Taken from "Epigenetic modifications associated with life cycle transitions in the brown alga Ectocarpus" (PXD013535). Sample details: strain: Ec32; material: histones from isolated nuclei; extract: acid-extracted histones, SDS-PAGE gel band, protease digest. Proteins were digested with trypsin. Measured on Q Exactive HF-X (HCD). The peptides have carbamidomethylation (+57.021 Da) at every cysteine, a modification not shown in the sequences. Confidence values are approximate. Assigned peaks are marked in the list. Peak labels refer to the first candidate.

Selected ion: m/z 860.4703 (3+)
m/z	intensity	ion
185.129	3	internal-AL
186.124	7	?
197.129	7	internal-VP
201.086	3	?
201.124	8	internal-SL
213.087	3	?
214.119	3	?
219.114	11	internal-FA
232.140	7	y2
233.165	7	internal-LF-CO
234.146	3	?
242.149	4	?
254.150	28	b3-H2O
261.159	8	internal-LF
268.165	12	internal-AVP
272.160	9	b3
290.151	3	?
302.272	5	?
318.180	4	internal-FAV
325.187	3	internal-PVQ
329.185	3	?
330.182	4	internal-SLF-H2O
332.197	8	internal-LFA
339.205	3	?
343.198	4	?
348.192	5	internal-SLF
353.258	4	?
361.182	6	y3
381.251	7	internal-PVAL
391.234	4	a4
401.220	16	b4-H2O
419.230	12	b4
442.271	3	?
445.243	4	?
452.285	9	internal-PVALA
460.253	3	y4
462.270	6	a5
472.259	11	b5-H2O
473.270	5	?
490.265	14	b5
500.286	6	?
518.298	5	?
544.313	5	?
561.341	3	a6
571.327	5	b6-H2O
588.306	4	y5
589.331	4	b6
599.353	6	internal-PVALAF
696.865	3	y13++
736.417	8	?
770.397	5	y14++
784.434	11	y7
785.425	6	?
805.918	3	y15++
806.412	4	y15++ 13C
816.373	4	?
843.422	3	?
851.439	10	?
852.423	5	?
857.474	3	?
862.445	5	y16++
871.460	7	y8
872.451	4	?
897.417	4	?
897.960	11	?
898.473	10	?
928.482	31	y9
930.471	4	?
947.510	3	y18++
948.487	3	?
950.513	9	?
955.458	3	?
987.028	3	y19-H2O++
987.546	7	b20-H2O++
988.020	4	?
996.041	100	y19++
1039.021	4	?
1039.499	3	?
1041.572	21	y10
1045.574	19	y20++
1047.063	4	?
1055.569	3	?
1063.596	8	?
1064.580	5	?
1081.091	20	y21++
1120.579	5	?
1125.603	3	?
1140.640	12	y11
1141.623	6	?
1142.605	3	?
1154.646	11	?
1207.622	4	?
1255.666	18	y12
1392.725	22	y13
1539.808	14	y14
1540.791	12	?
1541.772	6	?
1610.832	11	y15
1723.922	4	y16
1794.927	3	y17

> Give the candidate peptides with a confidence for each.
1. ASLFAVPVALAFHDVIGSPVQVEGR (very high)

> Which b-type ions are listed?
b3, b4, b5 and b6.

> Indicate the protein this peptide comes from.
Mitochondrial inner membrane protease subunit 2 (Imp2, D7FXB9), residues 12 to 36.

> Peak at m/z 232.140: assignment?
What appears at m/z 232.140 is y2, namely the last 2 residues (GR), charge 1+.

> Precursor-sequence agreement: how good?
The error is -0.7 ppm relative to the theoretical m/z of 860.4709.